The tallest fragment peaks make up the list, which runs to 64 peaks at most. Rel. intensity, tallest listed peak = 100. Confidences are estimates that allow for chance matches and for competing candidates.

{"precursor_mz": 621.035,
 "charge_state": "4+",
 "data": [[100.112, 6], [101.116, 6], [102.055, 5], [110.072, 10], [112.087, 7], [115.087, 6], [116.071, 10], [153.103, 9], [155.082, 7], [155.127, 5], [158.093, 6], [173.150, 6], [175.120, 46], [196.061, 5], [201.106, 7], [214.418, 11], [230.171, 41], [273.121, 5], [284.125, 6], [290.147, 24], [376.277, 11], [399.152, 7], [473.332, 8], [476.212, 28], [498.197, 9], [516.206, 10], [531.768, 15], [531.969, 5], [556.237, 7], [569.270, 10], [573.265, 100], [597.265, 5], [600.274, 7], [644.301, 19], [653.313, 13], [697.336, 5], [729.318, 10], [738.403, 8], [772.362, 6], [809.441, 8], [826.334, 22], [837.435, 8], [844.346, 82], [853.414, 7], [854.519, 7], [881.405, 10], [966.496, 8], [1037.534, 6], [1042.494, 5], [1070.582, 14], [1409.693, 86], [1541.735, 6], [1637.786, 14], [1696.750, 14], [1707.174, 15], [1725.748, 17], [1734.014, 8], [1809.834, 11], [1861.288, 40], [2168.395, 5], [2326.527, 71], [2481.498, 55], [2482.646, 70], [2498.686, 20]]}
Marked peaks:
a1	102.055
immonium R-NH3	112.087
int. PG	155.082
y1-NH3	158.093
y1	175.120
y2-NH3	273.121
int. PGE	284.125
y2	290.147
int. PGED	399.152
y4	476.212
b4-H2O	498.197
b4	516.206
y5-NH3	556.237
y5	573.265
b5-H2O	597.265
y6	644.301
b6	729.318
b7-H2O	826.334
b7	844.346
y11	1042.494
y14	1409.693
y16	1637.786
Best candidate: EDRDVNDPMPNRGGNGLAPGEDR (0.90)
PTMs: none; Explained intensity: 45%; Backbone bonds with an ion: 10 of 22; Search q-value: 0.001; From protein: N-acetylgalactosaminyltransferase 7 (GALNT7, Q86SF2); Organism: Homo sapiens

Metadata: Sample organism: Homo sapiens. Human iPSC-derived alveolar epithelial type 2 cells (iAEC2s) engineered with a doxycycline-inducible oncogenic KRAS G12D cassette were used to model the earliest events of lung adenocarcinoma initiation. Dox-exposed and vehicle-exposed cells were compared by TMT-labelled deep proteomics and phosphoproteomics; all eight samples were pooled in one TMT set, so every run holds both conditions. Conditions of this sample: strain: iPSC line with NKX2-1 GFP and SFTPC tdTomato reporters; material: iPSC-derived alveolar epithelial type 2 cells; genotype: doxycycline-inducible KRAS G12D in AAVS1; extract: whole proteome; tmt mix: doxycycline vs vehicle. Peptides were produced with trypsin as the protease. The data come from Q Exactive HF-X. Processing: isotope clusters collapsed and converted to charge 1; other peaks left as measured.